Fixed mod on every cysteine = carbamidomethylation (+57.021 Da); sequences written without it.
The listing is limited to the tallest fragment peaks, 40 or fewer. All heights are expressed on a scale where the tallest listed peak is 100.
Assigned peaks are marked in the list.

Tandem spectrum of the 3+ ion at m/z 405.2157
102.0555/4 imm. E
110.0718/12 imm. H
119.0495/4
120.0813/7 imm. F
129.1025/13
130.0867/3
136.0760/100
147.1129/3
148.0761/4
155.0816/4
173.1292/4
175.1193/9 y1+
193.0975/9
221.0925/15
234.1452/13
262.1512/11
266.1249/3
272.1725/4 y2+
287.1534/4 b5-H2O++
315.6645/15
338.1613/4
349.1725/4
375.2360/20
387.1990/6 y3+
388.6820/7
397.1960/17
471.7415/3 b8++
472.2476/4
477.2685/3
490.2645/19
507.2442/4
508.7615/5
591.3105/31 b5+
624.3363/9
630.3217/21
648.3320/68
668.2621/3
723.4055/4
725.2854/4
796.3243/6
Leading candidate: KFSVEVHDPR
Confidence: 0.90
Mods: none; Molecular formula: C54H84N16O16; Precursor mass error: +0.1 ppm; Explained intensity: 17%
Likely co-fragmented peptide: VGAHGSEEGAVFKDSK (4+), giving y1+ 147.1129, y2+ 234.1452, y3+ 349.1725, y4+ 477.2685, y5+ 624.3363, y6+ 723.4055

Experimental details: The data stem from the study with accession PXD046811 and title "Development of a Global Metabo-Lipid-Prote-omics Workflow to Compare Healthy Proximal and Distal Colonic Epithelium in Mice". The sample analysed here came from Mus musculus. The digest was prepared with trypsin. MS instrument: Q Exactive HF-X | fragmentation: HCD.